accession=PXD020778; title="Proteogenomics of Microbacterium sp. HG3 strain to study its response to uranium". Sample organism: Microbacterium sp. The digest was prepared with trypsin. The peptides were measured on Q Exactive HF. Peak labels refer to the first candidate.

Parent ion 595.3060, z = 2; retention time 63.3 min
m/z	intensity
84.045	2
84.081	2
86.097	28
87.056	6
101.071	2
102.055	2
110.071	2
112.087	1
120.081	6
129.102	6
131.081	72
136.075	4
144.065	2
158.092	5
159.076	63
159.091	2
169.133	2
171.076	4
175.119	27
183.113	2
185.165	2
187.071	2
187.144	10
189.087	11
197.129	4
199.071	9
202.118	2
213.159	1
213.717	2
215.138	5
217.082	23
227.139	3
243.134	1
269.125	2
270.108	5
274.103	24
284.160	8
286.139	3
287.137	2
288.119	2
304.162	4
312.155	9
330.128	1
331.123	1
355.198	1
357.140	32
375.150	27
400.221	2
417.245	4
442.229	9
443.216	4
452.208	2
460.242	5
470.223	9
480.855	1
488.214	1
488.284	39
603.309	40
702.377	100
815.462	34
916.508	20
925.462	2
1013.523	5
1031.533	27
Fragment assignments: 175.12 [y(1)]; 304.16 [y(2)]; 417.25 [y(3)]; 488.28 [y(4)]; 603.31 [y(5)]; 702.38 [y(6)]; 815.46 [y(7)]; 916.51 [y(8)]; 1031.53 [y(9)]; 159.08 [b(2)]; 274.10 [b(3)]; 375.15 [b(4)]; 158.09 [y(1)-NH3]; 287.14 [y(2)-NH3]; 400.22 [y(3)-NH3]; 1013.52 [y(9)-H2O]; 357.14 [b(4)-H2O]; 470.22 [b(5)-H2O]; 131.08 [a(2)]; 185.17 [int IV-CO]; 187.07 [int AD]; 187.14 [int TI-CO]; 189.09 [int DT-CO]; 197.13 [int TI-H2O]; 199.07 [int DT-H2O]; 213.16 [int IV]; 215.14 [int TI]; 217.08 [int DT]; 243.13 [int LE]; 270.11 [int ADT-H2O]; 286.14 [int VDA]; 288.12 [int ADT]; 84.05 [immonium E-H2O]; 86.10 [immonium L/I]; 102.06 [immonium E]; 112.09 [immonium R-NH3]
Call: SADTIVDALER
Match confidence: 0.99
Other contenders: none close
Elemental formula: C49H84N14O20 | Theoretical neutral mass: 1188.5986 Da | Bond coverage: 9 of 10 | Measured neutral mass: 1188.597 Da